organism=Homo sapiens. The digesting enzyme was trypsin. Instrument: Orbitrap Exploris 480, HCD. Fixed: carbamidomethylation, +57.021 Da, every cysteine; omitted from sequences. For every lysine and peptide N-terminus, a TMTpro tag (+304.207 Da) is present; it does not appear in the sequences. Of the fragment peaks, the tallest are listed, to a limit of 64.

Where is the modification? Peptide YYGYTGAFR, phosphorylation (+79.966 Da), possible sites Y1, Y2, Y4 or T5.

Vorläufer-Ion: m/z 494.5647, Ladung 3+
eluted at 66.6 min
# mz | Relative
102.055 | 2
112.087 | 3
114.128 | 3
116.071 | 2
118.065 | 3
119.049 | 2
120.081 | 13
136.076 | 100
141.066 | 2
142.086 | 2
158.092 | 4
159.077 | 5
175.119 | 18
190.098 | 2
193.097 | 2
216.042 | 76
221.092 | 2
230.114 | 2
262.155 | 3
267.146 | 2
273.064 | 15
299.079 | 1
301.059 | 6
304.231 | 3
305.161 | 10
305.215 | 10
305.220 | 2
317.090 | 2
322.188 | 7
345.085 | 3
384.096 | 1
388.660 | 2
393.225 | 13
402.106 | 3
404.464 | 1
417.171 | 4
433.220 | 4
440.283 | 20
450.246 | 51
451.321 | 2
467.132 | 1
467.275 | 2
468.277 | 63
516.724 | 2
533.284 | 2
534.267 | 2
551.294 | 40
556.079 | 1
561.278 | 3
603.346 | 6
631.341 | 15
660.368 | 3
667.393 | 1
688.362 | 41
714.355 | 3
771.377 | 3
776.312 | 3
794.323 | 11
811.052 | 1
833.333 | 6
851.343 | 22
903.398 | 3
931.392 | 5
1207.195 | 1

ion(s): y5 at 551.294 and b4 at 931.392 | fits: Y4 | does not fit: T5. b2 at 631.341, b3 at 688.362 and y7 at 851.343 can be matched with the modification on Y4, but not with it on Y2. Modification at Y4 explains b1 at 468.277, b3 at 688.362 and y7 at 851.343; modification at Y1 does not. The site is Y4, and the peptide is written YYGY(ph)TGAFR.

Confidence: 0.99
Assignments:
mz,ion
112.087,immonium R-NH3
120.081,immonium F
136.076,immonium Y
141.066,int(TG-H2O)
158.092,y1-NH3
159.077,int(TG)
175.119,y1
193.097,int(YG-CO)
216.042,immonium Y(ph)
221.092,int(YG)
230.114,int(TGA)
267.146,y5-H2O++
273.064,int(GY(ph)-CO)
301.059,int(GY(ph))
305.161,y2-NH3
305.215,cleaved tag
317.090,int(Y(ph)T-CO)
322.188,y2
345.085,int(Y(ph)T)
384.096,int(GY(ph)T-H2O)
388.660,y6-H2O++
393.225,y3
402.106,int(GY(ph)T)
417.171,y7-H2O++
433.220,y4-NH3
440.283,a1
450.246,y4
468.277,b1
533.284,y5-H2O
534.267,y5-NH3
551.294,y5
603.346,a2
631.341,b2
660.368,a3
688.362,b3
776.312,y6-H2O
794.323,y6
833.333,y7-H2O
851.343,y7
903.398,a4
931.392,b4